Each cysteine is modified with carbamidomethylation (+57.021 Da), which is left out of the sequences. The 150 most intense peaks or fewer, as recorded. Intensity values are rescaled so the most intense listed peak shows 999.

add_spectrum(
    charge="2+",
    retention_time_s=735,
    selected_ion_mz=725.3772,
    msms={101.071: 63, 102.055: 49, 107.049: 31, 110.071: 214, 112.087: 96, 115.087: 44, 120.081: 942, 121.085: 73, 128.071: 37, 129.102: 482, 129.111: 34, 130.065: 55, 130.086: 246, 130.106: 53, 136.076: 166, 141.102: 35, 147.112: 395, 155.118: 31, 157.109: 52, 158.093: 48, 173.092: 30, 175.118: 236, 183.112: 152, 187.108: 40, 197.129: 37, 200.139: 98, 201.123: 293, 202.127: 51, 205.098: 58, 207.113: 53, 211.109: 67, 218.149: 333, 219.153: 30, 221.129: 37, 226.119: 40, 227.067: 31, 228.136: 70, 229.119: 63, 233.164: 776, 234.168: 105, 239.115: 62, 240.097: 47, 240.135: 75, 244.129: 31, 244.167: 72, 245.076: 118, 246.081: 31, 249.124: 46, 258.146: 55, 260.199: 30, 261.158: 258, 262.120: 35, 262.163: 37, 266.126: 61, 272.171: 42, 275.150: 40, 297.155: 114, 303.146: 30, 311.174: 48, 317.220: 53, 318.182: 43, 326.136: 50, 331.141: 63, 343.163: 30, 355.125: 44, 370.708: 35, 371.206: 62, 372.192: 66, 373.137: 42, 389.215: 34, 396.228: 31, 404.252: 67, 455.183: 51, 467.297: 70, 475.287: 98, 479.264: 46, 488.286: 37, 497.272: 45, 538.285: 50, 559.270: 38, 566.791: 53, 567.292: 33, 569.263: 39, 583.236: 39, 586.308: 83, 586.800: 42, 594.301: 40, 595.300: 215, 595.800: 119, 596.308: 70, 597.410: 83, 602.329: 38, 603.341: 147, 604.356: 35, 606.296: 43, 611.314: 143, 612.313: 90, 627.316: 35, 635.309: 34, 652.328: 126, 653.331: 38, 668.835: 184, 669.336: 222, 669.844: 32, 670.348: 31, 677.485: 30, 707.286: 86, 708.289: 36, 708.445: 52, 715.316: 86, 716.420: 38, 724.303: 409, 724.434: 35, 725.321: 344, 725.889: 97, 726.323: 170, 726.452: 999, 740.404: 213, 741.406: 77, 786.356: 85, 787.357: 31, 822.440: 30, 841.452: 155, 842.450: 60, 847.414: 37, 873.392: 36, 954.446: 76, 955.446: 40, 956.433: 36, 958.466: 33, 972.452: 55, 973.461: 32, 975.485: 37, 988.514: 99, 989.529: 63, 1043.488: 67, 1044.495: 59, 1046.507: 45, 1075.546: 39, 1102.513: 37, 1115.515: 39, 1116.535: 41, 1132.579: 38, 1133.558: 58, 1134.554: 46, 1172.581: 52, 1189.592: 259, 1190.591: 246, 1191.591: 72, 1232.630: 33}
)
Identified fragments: 147.112 -> y(1) +K | 218.149 -> y(2) +A | 317.220 -> y(3) +V | 404.252 -> y(4) +S | 475.287 -> y(5) +A | 603.341 -> y(6) +Q | 740.404 -> y(7) +H | 370.708 -> y(7)²⁺ | 841.452 -> y(8) +T | 988.514 -> y(9) +F | 1075.546 -> y(10) +S | 538.285 -> y(10)²⁺ | 1132.579 -> y(11) +G | 566.791 -> y(11)²⁺ | 1189.592 -> y(12) +G | 595.300 -> y(12)²⁺ | 668.835 -> y(13)²⁺ +F | 261.158 -> b(2) +LF | 318.182 -> b(3) +G | 847.414 -> b(8) | 975.485 -> b(9) +Q | 1046.507 -> b(10) +A | 1133.558 -> b(11) +S | 1232.630 -> b(12) +V | 652.328 -> b(13)²⁺ +A | 129.102 -> y(1)-H2O | 130.086 -> y(1)-NH3 | 200.139 -> y(2)-H2O | 201.123 -> y(2)-NH3 | 586.308 -> y(6)-NH3 | 1172.581 -> y(12)-NH3 | 1115.515 -> b(11)-H2O | 233.164 -> a(2) | 187.108 -> int SV | 205.098 -> int FG | 221.129 -> int FT-CO | 239.115 -> int TH | 240.135 -> int ASV-H2O | 249.124 -> int FT | 258.146 -> int ASV | 262.120 -> int FGG | 266.126 -> int HQ | 101.071 -> imm Q | 110.071 -> imm H | 120.081 -> imm F | 121.085 -> imm F 13C | 202.127 -> y(2)-NH3 13C | 219.153 -> y(2) 13C | 234.168 -> a(2) 13C | 262.163 -> b(2) 13C | 567.292 -> y(11)²⁺ 13C | 595.800 -> y(12)²⁺ 13C | 669.336 -> y(13)²⁺ 13C | 669.844 -> y(13)²⁺ 13C2 | 670.348 -> y(13)²⁺ 13C3 | 741.406 -> y(7) 13C | 842.450 -> y(8) 13C | 1134.554 -> b(11) 13C | 1190.591 -> y(12) 13C | 1191.591 -> y(12) 13C2
ID: LFGGSFTHQASVAK (very strong, 99%)
PTMs: none
Molecular formula: C66H100N18O19
Calculated monoisotopic mass: 1448.7412 Da
Bonds covered: 13 of 13
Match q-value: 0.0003
Stretches of unproven order: none

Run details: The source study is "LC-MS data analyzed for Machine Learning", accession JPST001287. The sample originates from Mus musculus. Sample conditions: strain: C57BL/6; material: liver; health: healthy adult male; extract: tryptic and Lys-C peptides. Enzyme: trypsin. For these measurements the instrument was Q Exactive.